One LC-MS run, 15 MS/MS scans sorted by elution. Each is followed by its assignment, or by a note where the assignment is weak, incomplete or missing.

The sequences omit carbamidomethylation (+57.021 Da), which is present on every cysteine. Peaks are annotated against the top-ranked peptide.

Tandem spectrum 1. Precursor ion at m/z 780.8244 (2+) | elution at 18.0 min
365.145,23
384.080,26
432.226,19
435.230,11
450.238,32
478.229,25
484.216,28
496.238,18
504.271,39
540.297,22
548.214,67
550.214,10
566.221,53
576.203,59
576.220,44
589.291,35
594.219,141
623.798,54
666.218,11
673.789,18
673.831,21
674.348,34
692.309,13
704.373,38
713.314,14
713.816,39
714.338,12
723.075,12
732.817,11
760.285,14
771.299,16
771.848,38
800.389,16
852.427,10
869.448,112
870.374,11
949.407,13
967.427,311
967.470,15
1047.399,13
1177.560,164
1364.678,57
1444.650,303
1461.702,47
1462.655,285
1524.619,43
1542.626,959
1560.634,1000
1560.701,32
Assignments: parent = 1560.634; y8 = 967.427; y10 = 1177.560; b5 = 594.219; y8-H3PO4 = 869.448; b5-H2O = 576.203; y11-H3PO4 2+ = 623.798; a5 = 566.221; y10 2+ = 589.291; y8 2+ = 484.216; b3 = 384.080; y10-H3PO4 2+ = 540.297; b5-H3PO4 = 496.238; b7-H3PO4 = 760.285; y8-H2O = 949.407; y7 = 870.374; y8-H3PO4 2+ = 435.230
Rank 1: ESS(+79.97)PIPS(+79.97)PTSDRK (confidence 50%); ESS(+79.97)PIPSPTS(+79.97)DRK (confidence 30%); ESS(+79.97)PIPSPT(+79.97)SDRK (confidence 10%)
The fragments leave the site open.
Observed mass: 1559.634 Da

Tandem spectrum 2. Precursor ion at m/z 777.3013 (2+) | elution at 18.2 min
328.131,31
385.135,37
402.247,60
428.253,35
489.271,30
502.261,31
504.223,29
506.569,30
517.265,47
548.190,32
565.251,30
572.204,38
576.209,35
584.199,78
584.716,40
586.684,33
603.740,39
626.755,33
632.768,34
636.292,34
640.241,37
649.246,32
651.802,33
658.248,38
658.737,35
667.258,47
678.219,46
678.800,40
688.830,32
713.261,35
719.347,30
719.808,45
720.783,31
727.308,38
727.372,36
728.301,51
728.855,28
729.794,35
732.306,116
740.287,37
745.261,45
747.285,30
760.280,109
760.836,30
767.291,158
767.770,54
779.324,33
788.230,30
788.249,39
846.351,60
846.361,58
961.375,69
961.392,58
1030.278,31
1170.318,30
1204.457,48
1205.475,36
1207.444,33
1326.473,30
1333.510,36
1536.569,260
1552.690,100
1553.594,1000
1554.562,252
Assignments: parent = 1553.594; y5 = 732.306; y7 = 961.375; y6 = 846.351; y3 = 402.247; parent-H3PO4 2+ = 728.301; y9 = 1204.457; y10 2+ = 667.258; y10-H2O 2+ = 658.248; y11-NH3 2+ = 740.287; y10 = 1333.510; y10-NH3 2+ = 658.737; y4 = 489.271
Rank 1: GYENEDNY(+79.97)SNIR (confidence 80%); GYENEDNYS(+79.97)NIR (confidence 5%)
The fragments leave the site open.
Observed mass: 1552.588 Da

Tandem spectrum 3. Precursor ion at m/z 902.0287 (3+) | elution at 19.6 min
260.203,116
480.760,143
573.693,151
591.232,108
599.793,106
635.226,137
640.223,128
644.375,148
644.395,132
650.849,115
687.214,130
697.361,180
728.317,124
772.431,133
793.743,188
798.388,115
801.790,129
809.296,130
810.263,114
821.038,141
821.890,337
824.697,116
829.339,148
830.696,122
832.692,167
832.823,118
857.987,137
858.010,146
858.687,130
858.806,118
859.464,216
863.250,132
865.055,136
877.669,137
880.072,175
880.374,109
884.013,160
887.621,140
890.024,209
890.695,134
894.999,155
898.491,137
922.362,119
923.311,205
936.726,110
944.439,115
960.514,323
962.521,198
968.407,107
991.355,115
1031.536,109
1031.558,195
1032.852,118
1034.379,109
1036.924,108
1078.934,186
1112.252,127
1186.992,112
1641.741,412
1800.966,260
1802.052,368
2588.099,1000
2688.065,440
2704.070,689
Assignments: parent = 2704.070; y8 = 960.514; y7 = 859.464; y9 = 1031.558; y20 2+ = 1078.934; y5 = 644.375; y8 2+ = 480.760; b6 = 635.226; y6 = 772.431; b8 = 809.296; y12 2+ = 650.849; y22 2+ = 1186.992
Rank 1: MAEESSSSSSSS(+79.97)S(+79.97)PTAATSQQQQLK (confidence 15%); MAEESSSSSS(+79.97)SSS(+79.97)PTAATSQQQQLK (confidence 10%); MAEESSSSSSS(+79.97)SS(+79.97)PTAATSQQQQLK (confidence 10%); MAEESSSSS(+79.97)SSSS(+79.97)PTAATSQQQQLK (confidence 10%)
The fragments leave the site open.
Observed mass: 2703.064 Da

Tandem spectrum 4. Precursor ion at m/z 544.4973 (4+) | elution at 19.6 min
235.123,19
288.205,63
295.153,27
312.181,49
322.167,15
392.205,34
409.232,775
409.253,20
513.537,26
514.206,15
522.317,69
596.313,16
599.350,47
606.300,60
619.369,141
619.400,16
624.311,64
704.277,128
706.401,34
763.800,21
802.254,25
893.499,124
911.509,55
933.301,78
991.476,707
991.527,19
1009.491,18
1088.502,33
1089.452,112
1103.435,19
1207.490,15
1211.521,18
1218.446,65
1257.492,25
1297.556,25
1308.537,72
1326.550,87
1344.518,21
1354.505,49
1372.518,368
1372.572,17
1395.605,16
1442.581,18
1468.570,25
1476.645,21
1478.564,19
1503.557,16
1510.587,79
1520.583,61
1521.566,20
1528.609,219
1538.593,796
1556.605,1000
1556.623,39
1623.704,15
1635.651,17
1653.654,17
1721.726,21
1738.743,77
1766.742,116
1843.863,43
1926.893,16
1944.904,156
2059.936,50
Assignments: b13 = 1556.605; b13-H2O = 1538.593; y3 = 409.232; b11 = 1372.518; a13 = 1528.609; y16 = 1944.904; y5 = 619.369; b15 = 1766.742; b7 = 933.301; a15 = 1738.743; y4 = 522.317; b9 = 1218.446; y17 = 2059.936; y2 = 312.181; b11-H2O = 1354.505; y15 = 1843.863; y3-NH3 = 392.205; y6 = 706.401; y2-NH3 = 295.153; a11 = 1344.518; b14 = 1653.654; b14-H2O = 1635.651; y16-H2O = 1926.893
Rank 1: DDTSRY(+79.97)DERPGPSPLPHR (confidence 90%); DDTS(+79.97)RYDERPGPSPLPHR (confidence 5%)
The fragments leave the site open.
Modifications: phosphorylation on Y6; Explained intensity: 65%; Observed mass: 2173.960 Da

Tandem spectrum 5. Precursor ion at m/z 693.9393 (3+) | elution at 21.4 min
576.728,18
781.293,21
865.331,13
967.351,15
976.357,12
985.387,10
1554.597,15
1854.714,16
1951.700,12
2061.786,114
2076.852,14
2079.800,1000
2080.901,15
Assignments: parent = 2079.800; b6 = 781.293; y9 2+ = 576.728; b15 2+ = 967.351; y6 = 865.331; b8 = 985.387
Rank 1: CRDDSFFGETSHNY(+79.97)HK (confidence 75%); CRDDSFFGETS(+79.97)HNYHK (confidence 15%)
The fragments leave the site open.
Observed mass: 2078.796 Da

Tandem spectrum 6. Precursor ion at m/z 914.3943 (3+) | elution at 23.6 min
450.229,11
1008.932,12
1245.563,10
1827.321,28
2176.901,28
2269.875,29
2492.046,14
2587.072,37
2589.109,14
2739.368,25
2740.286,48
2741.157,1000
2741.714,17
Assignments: parent = 2741.157; y22 = 2587.072; y18 = 2176.901; b22-H2O = 2492.046; b5 = 450.229
Rank 1: GPPPTDPYGRPPPY(+79.97)DRGDY(+79.97)GPPGR (confidence 25%); GPPPTDPY(+79.97)GRPPPYDRGDY(+79.97)GPPGR (confidence 20%); GPPPTDPY(+79.97)GRPPPY(+79.97)DRGDYGPPGR (confidence 15%)
The fragments leave the site open.
Observed mass: 2740.161 Da

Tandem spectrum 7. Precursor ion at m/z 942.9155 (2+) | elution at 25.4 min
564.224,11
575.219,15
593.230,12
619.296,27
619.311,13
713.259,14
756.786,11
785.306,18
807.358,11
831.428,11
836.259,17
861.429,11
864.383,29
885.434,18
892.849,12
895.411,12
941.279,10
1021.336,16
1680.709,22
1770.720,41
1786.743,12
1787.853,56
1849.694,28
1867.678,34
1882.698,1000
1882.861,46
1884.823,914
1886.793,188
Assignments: parent = 1884.823; y5 = 619.311; y7 = 861.429
Rank 1: IPSTENSS(+79.97)QEISVEER (confidence 25%); IPSTENS(+79.97)SQEISVEER (confidence 20%); IPS(+79.97)TENSSQEISVEER (confidence 5%); IPST(+79.97)ENSSQEISVEER (confidence 5%)
The fragments leave the site open.
Observed mass: 1883.816 Da

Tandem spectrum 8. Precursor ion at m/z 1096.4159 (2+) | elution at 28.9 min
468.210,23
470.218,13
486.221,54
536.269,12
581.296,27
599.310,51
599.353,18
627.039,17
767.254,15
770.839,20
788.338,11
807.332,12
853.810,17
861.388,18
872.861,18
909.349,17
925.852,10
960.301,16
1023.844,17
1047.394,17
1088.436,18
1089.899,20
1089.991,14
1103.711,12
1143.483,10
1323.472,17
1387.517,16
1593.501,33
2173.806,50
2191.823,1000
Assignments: parent = 2191.823; b4 = 486.221; b5 = 599.310; y12 = 1593.501; b5-H2O = 581.296; b4-H2O = 468.210; y13 2+ = 853.810
Rank 1: EDQLLCTDCY(+79.97)SNEYSSK (confidence 15%); EDQLLCTDCYSNEY(+79.97)SSK (confidence 15%); EDQLLCTDCYSNEYS(+79.97)SK (confidence 10%); EDQLLCTDCYSNEYSS(+79.97)K (confidence 5%)
The fragments leave the site open.
Observed mass: 2190.817 Da

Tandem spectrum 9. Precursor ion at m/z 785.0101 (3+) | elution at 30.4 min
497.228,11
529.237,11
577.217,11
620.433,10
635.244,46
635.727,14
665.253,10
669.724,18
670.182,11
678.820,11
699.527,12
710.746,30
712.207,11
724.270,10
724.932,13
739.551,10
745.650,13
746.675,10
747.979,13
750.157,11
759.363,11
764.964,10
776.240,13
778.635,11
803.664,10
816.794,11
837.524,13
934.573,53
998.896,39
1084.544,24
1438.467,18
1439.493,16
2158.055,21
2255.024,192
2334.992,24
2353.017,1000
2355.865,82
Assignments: parent = 2353.017; b10 2+ = 635.244; b17 2+ = 998.896; y10 = 1084.544
Rank 1: RVS(+79.97)RSSFSS(+79.97)DPDESEGIPLK (confidence 5%); RVSRS(+79.97)SFSS(+79.97)DPDESEGIPLK (confidence 5%); RVSRSS(+79.97)FSS(+79.97)DPDESEGIPLK (confidence 5%); RVSRSSFS(+79.97)S(+79.97)DPDESEGIPLK (confidence 5%)
The fragments leave the site open.
Observed mass: 2352.008 Da

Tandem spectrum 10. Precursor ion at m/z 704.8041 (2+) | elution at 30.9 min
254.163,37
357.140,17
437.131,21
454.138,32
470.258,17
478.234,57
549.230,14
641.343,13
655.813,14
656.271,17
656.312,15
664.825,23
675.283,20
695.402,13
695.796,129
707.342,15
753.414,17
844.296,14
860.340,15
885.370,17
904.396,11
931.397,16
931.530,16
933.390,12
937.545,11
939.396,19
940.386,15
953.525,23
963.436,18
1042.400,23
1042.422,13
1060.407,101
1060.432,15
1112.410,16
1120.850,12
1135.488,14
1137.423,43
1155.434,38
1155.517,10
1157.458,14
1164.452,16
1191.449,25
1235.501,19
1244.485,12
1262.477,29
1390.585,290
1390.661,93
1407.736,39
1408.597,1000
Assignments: parent = 1408.597; parent-H2O 2+ = 695.796; b8 = 1060.407; y4 = 478.234; y9-H2O = 1137.423; y9 = 1155.434; b2 = 254.163; b10 = 1262.477; b9 = 1191.449; b8-H2O = 1042.400; b5 2+ = 357.140; parent-H3PO4 2+ isotope = 656.312; b6 = 860.340; parent-H3PO4 2+ = 655.813; b10-H2O = 1244.485
Rank 1: RPTDY(+79.97)FAEMAK (confidence 99%)
Modifications: phosphorylation on Y5; Explained intensity: 63%; Observed mass: 1407.594 Da

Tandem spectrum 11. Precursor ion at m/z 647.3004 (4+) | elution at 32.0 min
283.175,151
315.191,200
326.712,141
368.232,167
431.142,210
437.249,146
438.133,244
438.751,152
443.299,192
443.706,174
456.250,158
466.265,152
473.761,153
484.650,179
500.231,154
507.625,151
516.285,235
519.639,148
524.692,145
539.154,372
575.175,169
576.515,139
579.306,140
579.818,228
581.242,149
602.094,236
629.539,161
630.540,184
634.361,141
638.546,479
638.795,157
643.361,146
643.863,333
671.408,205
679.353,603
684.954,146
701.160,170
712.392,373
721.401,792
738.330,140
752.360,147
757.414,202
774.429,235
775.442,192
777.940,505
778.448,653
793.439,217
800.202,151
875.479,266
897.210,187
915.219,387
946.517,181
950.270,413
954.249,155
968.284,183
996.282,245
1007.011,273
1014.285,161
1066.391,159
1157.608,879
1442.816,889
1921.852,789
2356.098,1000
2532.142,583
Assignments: y19 = 2356.098; y10 = 1157.608; y13 2+ = 721.401; y14 2+ isotope = 778.448; y14 2+ = 777.940; b6-H2O = 915.219; y13-H2O 2+ = 712.392; y7 = 875.479; internal Y(+79.97)Y(+79.97)D = 602.094; y6 = 774.429; y6-NH3 = 757.414; y8 = 946.517; internal Y(+79.97)Y(+79.97)DV = 701.160; b4 = 575.175; b7-H2O = 1014.285; internal QEEL = 500.231; y8 2+ = 473.761; b5-H2O = 800.202; y18 3+ = 752.360; y11 2+ = 643.361; y11-H2O 2+ = 634.361; y10 2+ = 579.306
Rank 1: ETTY(+79.97)Y(+79.97)DVLGVKPNATQEELKK (confidence 95%)
Modifications: phosphorylation on Y4 and phosphorylation on Y5; Explained intensity: 41%; Observed mass: 2585.172 Da

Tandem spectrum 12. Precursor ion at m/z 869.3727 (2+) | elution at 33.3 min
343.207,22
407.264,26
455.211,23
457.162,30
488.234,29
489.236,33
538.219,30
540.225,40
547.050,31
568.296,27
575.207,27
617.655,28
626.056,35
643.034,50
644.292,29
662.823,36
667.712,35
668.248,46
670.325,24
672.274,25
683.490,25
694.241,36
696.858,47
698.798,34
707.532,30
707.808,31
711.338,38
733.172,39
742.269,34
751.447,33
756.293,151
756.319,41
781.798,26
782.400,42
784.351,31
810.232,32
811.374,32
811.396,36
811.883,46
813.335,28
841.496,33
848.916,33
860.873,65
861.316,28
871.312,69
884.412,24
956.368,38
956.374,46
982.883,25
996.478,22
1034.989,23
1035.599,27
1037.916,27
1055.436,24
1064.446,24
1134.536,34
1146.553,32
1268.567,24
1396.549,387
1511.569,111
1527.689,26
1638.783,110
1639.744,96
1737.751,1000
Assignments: parent = 1737.751; y12 = 1396.549; y13 2+ = 756.293; y13 = 1511.569; parent-NH3 2+ = 860.873; b7 = 782.400; y8 = 956.368; y6 = 742.269; y4 = 488.234; y6-H3PO4 = 644.292; b5 = 568.296; y9 = 1055.436; internal LDPE = 455.211; b9 = 996.478
Rank 1: LLDPEDVDVSS(+79.97)PDEK (confidence 70%); LLDPEDVDVS(+79.97)SPDEK (confidence 30%)
The fragments leave the site open.
Observed mass: 1736.731 Da

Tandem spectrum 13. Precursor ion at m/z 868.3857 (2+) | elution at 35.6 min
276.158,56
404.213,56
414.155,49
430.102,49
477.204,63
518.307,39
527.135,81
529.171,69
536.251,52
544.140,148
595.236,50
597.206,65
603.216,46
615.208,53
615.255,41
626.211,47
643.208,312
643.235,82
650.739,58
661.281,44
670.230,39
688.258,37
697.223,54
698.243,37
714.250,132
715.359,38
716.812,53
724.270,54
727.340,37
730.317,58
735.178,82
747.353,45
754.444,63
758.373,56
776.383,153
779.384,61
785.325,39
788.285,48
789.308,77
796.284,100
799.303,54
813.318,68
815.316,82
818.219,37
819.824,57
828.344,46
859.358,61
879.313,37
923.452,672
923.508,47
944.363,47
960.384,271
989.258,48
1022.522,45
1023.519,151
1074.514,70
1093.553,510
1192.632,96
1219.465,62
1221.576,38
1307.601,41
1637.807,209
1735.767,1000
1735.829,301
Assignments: parent = 1735.767; y8 = 923.452; y10 = 1093.553; b5 = 643.208; b8 = 960.384; y7 = 776.383; b4 = 544.140; b6 = 714.250; b7-NH3 = 796.284; y11 = 1192.632; b7 = 813.318; b11 = 1219.465; y2 = 276.158; y3 = 404.213; y7-H2O = 758.373; b6-NH3 = 697.223; y9 = 1022.522; a7 = 785.325
Rank 1: Y(+79.97)DGQVAVFGSDLQEK (confidence 99%)
Modifications: phosphorylation on Y1; Explained intensity: 57%; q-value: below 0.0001; Observed mass: 1734.757 Da

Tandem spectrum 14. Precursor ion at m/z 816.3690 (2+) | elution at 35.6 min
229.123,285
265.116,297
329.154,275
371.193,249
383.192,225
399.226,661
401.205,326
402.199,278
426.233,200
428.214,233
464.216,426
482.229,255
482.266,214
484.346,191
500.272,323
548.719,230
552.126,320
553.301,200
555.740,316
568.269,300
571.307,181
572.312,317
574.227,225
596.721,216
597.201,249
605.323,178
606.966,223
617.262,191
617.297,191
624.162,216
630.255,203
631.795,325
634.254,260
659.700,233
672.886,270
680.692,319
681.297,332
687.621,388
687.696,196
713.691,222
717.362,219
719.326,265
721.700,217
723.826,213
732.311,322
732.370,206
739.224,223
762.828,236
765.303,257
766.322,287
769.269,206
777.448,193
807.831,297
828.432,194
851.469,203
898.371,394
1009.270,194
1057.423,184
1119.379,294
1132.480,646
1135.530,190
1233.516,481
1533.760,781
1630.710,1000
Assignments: b4 = 399.226; y10 = 1132.480; y11 = 1233.516; y4 = 464.216; y8 = 898.371; internal EVTA = 401.205; b5 = 500.272; y11-H3PO4 2+ = 568.269; y9-H3PO4 2+ = 482.229; b5-H2O = 482.266; b6-H2O = 553.301; y11 2+ = 617.262; y6-NH3 = 617.297; y11-H3PO4 = 1135.530; b6 = 571.307
Rank 1: GLEVTAYS(+79.97)PLGSSDR (confidence 90%)
Modifications: phosphorylation on S8; Explained intensity: 27%; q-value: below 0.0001; Observed mass: 1630.723 Da

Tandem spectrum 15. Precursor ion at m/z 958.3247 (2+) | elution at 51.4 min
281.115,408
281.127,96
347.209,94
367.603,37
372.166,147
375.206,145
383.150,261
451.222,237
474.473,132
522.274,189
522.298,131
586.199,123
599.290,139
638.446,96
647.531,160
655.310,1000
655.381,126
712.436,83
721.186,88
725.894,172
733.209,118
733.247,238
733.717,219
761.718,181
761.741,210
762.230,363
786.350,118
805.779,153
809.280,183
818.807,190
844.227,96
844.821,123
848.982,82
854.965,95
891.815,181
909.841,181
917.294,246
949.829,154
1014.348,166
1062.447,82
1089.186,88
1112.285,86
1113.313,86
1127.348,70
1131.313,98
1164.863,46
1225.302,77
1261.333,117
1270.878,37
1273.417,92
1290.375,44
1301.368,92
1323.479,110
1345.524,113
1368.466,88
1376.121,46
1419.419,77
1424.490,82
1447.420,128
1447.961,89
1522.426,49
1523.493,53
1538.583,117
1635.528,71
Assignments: y6 = 655.310; y2 = 281.115; b8-H3PO4 = 917.294; y4 = 451.222; parent-NH3 2+ = 949.829; internal GFGL = 375.206; b12-H2O = 1447.420; b5-H2O = 586.199; y7 = 786.350; b10 = 1261.333; b9-H2O = 1112.285; b13-H3PO4 = 1424.490; b14 = 1635.528; b13 = 1522.426
Rank 1: EESEES(+79.97)DEDMGFGLFD (confidence 50%); EES(+79.97)EESDEDMGFGLFD (confidence 35%)
The fragments leave the site open.
Observed mass: 1914.635 Da

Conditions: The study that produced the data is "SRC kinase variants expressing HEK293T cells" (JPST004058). Organism(s): Homo sapiens. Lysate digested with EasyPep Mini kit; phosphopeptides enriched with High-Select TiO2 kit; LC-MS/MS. The sample: strain: HEK293T; material: cell lysate; extract: TiO2 phosphopeptide enrichment. Proteolysis: trypsin.